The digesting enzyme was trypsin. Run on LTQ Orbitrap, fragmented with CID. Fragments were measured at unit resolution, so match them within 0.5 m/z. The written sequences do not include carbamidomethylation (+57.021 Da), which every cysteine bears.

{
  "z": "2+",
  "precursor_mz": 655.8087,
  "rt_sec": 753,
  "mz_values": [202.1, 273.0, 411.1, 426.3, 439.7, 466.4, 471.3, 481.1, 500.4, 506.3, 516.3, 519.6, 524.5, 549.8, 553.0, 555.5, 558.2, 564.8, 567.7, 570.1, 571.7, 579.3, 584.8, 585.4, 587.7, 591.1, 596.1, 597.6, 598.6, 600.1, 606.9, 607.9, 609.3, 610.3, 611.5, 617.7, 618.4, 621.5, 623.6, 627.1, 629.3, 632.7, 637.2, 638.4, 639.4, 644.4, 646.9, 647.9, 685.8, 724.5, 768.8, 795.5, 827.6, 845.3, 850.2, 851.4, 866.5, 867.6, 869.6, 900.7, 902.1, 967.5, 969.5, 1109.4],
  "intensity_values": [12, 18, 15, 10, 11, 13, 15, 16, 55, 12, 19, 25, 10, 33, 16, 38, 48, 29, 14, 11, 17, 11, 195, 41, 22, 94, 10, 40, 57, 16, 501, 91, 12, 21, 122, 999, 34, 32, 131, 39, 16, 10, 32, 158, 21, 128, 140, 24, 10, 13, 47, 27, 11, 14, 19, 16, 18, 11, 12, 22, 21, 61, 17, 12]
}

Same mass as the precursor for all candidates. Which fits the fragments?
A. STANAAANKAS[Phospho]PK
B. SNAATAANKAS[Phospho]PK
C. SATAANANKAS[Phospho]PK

(B)

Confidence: 98%
Peak annotations:
m/z 555.5: y11++
m/z 606.9: parent-H3PO4++
m/z 610.3: y5
m/z 646.9: parent-H2O++
m/z 795.5: y7
m/z 869.6: y9-H3PO4
m/z 900.7: b10
m/z 967.5: y9
m/z 969.5: b11-H3PO4